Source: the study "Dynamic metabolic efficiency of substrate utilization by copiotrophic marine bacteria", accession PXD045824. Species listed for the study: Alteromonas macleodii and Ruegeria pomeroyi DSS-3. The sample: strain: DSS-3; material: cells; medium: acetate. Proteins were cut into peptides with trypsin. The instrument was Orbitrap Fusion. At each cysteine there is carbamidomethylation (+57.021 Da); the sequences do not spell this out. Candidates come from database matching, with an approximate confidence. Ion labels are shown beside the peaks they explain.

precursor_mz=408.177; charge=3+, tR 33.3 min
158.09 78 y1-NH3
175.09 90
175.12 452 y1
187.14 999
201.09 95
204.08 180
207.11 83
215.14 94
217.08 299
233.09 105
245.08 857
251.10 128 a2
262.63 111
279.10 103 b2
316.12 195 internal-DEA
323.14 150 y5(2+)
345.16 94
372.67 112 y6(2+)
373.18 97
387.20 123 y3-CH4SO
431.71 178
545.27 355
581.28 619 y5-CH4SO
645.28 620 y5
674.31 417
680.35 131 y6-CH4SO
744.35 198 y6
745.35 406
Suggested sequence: YDEAVGHM(+15.99)ER (0.90)
Modified residues: oxidation on M8 | Molecular formula: C50H75N15O19S | Explained intensity: 39% | Protein: TPR domain protein (SPO0317, Q5LX99) | Protein positions: 523-532 | Neutral mass: 1221.509 Da | Residues whose order the peaks leave open: Y1-D2, E3-A4, G6-E9